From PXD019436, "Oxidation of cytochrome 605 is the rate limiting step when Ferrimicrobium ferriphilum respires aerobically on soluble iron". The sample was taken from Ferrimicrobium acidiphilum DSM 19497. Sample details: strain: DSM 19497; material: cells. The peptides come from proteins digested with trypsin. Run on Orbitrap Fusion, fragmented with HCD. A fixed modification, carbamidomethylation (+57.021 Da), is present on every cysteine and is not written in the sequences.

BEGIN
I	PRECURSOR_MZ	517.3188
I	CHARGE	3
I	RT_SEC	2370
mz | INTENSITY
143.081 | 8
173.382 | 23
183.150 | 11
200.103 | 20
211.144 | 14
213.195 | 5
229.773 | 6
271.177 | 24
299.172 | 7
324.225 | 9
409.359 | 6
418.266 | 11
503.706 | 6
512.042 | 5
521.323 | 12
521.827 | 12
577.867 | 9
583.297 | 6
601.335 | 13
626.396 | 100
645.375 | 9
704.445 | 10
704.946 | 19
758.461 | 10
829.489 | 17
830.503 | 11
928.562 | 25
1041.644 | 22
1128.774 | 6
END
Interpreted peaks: 645.375 y5, 758.461 y6, 829.489 y7, 928.562 y8, 1041.644 y9, 521.323 y9++, 577.867 y10++, 626.396 y11++, 704.445 y13++, 143.081 b2, 200.103 b3, 299.172 b4, 271.177 a4, 183.150 internal PI-CO, 211.144 internal PI, 521.827 y9++ M+1
Leading candidate: AAGVPIIVALNKIDR
Match confidence: firm
PTMs: none; Theoretical neutral mass: 1548.9352 Da; Precursor error: -0.4 ppm; Share of listed intensity explained: 71%; Species: Ferrimicrobium acidiphilum; Order not fixed by the main ion series: N11-R15